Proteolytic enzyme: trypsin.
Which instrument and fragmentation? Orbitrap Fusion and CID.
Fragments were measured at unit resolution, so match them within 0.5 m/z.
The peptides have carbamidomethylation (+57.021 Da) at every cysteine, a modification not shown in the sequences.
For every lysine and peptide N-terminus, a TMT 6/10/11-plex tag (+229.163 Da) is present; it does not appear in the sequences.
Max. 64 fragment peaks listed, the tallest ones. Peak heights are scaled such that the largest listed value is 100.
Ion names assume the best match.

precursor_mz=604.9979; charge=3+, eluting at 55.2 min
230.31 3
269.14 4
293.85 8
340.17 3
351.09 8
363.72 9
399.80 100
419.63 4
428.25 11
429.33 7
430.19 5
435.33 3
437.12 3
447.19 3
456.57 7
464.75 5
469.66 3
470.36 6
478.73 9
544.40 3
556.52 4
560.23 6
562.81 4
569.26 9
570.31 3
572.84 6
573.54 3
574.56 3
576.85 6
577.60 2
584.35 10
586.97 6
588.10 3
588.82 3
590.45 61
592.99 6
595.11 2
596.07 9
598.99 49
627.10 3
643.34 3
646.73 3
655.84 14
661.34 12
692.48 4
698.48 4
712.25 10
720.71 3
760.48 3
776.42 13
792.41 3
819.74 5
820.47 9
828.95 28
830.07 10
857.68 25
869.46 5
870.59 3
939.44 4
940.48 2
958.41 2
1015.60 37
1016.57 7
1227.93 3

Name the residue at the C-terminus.
Arginine, i.e. R.

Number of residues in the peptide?
15 residues.

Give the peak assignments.
560.23 -> y5; 661.34 -> y6; 760.48 -> y7; 857.68 -> y8; 1015.60 -> y10; 692.48 -> y13²⁺; 399.80 -> b5²⁺; 428.25 -> b6²⁺; 478.73 -> b7²⁺; 576.85 -> b9²⁺; 655.84 -> b11²⁺; 712.25 -> b12²⁺; 776.42 -> b13²⁺; 643.34 -> y6-H2O; 569.26 -> b3-NH3; 598.99 -> p-H2O³⁺; 570.31 -> b3-NH3 13C; 1016.57 -> y10 13C

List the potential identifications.
#1 AERPDGTPVTGLQSR (prob. 99%)

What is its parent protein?
Uncharacterized protein (PAPYR_6525, A0ABQ8UKM1), residues 540 to 554.

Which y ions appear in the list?
y5, y6, y7, y8, y10 and y13.